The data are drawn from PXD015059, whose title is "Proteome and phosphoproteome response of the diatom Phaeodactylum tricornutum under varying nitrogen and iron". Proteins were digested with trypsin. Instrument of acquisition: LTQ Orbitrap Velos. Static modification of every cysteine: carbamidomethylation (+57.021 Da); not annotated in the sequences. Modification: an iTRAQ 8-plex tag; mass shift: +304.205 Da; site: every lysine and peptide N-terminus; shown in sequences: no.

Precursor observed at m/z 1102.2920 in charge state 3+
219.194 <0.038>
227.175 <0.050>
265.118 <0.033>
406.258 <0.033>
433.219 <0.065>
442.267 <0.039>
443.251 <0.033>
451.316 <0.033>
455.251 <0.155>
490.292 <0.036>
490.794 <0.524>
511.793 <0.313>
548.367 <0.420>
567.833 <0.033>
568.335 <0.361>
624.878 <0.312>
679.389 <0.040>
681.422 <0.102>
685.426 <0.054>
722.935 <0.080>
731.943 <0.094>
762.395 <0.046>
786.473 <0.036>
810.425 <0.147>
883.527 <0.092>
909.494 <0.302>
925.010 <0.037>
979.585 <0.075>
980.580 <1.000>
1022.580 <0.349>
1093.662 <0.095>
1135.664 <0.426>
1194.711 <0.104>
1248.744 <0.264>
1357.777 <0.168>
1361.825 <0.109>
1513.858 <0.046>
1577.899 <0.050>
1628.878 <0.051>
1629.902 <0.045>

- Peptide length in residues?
  A total of 25 residues.

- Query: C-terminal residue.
  Lysine, i.e. K.

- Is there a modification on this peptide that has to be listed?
  No, none.

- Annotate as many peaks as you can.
  451.316: y1
548.367: y2
685.426: y3
786.473: y4
883.527: y5
442.267: y5++
980.580: y6
490.794: y6++
1093.662: y7
1194.711: y8
1357.777: y9
679.389: y9++
1513.858: y11
1628.878: y12
406.258: b1
810.425: b5
909.494: b6
1022.580: b7
1135.664: b8
1248.744: b9
1361.825: b10
1577.899: b12
227.175: int(LL)
265.118: int(YT)
433.219: int(PPTH)
443.251: int(LLTD)

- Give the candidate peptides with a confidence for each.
  TFGAEVLLLLTDVDGVYTLPPTHPK
Probability: 99%

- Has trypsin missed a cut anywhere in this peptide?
  It has none.

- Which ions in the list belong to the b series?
  b1, b5, b6, b7, b8, b9, b10 and b12.

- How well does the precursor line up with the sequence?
  m/z (calc) = 1102.2933; error = -1.2 ppm.

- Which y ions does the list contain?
  y1, y2, y3, y4, y5, y6, y7, y8, y9, y11 and y12.